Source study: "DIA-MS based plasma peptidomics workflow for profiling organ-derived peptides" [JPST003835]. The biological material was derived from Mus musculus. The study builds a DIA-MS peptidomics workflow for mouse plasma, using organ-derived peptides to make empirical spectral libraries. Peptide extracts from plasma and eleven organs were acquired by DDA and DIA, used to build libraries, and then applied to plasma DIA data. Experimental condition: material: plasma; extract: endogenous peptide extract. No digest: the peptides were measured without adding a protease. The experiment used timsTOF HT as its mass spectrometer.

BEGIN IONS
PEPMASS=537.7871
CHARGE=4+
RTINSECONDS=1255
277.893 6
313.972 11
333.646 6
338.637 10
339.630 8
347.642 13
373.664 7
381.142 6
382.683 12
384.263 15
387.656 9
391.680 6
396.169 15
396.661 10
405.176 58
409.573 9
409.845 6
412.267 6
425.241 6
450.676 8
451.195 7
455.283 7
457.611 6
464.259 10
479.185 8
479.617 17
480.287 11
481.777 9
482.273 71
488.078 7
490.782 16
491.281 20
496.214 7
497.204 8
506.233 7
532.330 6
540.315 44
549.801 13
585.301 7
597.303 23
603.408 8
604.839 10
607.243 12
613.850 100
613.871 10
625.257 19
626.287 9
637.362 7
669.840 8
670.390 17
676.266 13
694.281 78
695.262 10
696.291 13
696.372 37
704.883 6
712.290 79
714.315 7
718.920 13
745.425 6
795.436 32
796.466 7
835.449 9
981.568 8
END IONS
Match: EEHTQSPIFVGKVVDPTHK
Match probability: 99%
Alternatives: none
Cleavages seen: 11 of 18; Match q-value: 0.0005
Peak labels: 613.850 = y11 2+ | 712.290 = b6 | 694.281 = b6-H2O | 482.273 = y4 | 405.176 = b7 2+ | 540.315 = y10 2+ | 696.372 = y6 | 795.436 = y7 | 597.303 = y5 | 625.257 = b5 | 670.390 = y12 2+ | 479.617 = y13 3+ | 490.782 = y9 2+ | 384.263 = int VGKV | 396.169 = b7-H2O 2+ | 347.642 = b6-H2O 2+ | 718.920 = y13 2+ | 607.243 = b5-H2O | 695.262 = b6-NH3 | 396.661 = b7-NH3 2+ | 604.839 = y11-H2O 2+ | 464.259 = y4-H2O | 481.777 = y9-H2O 2+ | 409.573 = y11 3+ | 497.204 = b4 | 479.185 = b4-H2O | 496.214 = int EHTQ | 451.195 = int DPTH